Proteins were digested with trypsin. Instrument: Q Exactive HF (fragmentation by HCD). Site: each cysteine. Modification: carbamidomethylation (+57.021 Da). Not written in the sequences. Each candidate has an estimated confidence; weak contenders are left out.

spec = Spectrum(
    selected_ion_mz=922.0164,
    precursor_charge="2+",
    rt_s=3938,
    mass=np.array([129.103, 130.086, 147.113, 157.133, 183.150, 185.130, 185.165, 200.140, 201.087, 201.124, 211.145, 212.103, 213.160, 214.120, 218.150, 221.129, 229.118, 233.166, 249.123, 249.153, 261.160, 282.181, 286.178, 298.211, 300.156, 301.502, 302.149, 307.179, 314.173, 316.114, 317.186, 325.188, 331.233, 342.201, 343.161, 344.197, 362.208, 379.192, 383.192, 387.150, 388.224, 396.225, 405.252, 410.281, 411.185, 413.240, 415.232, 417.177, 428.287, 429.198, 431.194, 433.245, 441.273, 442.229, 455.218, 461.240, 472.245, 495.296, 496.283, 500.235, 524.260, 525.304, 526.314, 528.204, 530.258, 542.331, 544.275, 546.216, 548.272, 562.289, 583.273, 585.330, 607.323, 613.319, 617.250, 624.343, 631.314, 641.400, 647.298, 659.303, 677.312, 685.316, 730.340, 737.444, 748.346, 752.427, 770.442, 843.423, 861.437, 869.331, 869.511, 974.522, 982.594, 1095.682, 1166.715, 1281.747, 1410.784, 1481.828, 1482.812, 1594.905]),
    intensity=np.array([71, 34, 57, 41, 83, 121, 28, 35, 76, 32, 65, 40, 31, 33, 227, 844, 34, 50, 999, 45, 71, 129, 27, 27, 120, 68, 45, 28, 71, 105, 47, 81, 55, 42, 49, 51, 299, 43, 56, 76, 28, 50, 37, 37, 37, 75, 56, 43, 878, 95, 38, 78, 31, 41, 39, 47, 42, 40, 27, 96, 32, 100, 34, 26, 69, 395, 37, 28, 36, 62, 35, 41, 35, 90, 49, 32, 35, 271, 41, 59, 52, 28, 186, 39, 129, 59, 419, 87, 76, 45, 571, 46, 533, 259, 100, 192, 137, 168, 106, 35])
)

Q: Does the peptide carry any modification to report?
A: No, none.

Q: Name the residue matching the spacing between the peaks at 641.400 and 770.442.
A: The gap comes to 129.042. The residue that fits is glutamate (E), residue mass 129.043.

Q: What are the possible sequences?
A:
1) TFIAEDALLVEVNPLAK (near certain)

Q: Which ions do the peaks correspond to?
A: {"y1-H2O": 129.103, "y1-NH3": 130.086, "y1": 147.113, "internal IA-CO": 157.133, "internal PL-CO": 183.150, "internal IA": 185.130, "internal LV-CO": 185.165, "y2-H2O": 200.140, "internal AE": 201.087, "y2-NH3": 201.124, "internal PL": 211.145, "internal NP": 212.103, "internal LV": 213.160, "internal VN": 214.120, "y2": 218.150, "a2": 221.129, "internal VE": 229.118, "internal FI-CO": 233.166, "b2": 249.123, "internal FI": 261.160, "internal PLA": 282.181, "internal ALL": 298.211, "internal DAL": 300.156, "internal IAE": 314.173, "internal AED": 316.114, "internal NPL": 325.188, "y3": 331.233, "internal LVE": 342.201, "internal EVN": 343.161, "b3-H2O": 344.197, "b3": 362.208, "internal AEDA": 387.150, "internal NPLA": 396.225, "a4": 405.252, "internal DALL": 413.240, "b4-H2O": 415.232, "y4": 428.287, "internal IAED": 429.198, "b4": 433.245, "internal LVEV": 441.273, "internal VEVN": 442.229, "internal FIAE": 461.240, "y5-NH3": 525.304, "y5": 542.331, "b5-H2O": 544.275, "b5": 562.289, "y6": 641.400, "b6-H2O": 659.303, "b6": 677.312, "b7-H2O": 730.340, "b7": 748.346, "y7-H2O": 752.427, "y7": 770.442, "b8-H2O": 843.423, "b8": 861.437, "y8": 869.511, "b9": 974.522, "y9": 982.594, "y10": 1095.682, "y11": 1166.715, "y12": 1281.747, "y13": 1410.784, "y14": 1481.828, "y15": 1594.905}

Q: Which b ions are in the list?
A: b2, b3, b4, b5, b6, b7, b8 and b9.

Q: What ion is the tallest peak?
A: Identity of m/z 249.123: b2 - the first 2 residues (TF), charge 1+.

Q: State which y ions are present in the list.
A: y1, y2, y3, y4, y5, y6, y7, y8, y9, y10, y11, y12, y13, y14 and y15.